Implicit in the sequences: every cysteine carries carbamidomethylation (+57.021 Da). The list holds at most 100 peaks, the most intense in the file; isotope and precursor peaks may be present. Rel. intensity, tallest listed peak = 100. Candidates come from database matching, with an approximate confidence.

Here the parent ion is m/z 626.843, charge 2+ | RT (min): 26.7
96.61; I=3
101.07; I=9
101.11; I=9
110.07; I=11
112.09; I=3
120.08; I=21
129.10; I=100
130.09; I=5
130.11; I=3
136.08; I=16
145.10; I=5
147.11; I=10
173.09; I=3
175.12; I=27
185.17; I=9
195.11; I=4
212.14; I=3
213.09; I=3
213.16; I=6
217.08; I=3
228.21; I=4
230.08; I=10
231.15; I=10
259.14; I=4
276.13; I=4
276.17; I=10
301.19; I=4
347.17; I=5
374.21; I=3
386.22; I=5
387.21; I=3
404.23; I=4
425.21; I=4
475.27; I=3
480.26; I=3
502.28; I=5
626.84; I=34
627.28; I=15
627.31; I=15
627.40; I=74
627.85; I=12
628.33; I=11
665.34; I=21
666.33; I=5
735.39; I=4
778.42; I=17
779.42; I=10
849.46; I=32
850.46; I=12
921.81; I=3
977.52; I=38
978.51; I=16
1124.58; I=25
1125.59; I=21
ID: KFQALYQQAR
Estimated probability: 99%
Modified residues: none
Monoisotopic mass: 1251.6724 Da
Matched intensity: 49%
Bond coverage: 8 of 9
From protein: Transporter (MXAN_3744, Q1D5Z7)
Location: 178-187
Organism: Myxococcus xanthus
Residues whose order the peaks leave open: Q8-A9
Peak annotations: {"977.52": "y8", "626.84": "precursor²⁺", "849.46": "y7", "175.12": "y1", "1124.58": "y9", "1125.59": "y9 M+1", "120.08": "imm F", "665.34": "y5", "778.42": "y6", "136.08": "imm Y", "850.46": "y7 M+1", "276.17": "b2", "779.42": "y6 M+1", "101.11": "a1", "101.07": "imm Q", "502.28": "y4", "386.22": "b3-H2O", "347.17": "internal-FQA", "276.13": "internal-FQ", "259.14": "b2-NH3", "404.23": "b3", "387.21": "b3-NH3", "475.27": "b4", "374.21": "y3", "112.09": "imm R-NH3"}

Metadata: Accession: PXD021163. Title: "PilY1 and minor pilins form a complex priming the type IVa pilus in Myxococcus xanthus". The sample originates from Myxococcus xanthus DK 1622. Peptides were generated by digestion with trypsin. The instrument used was Q Exactive.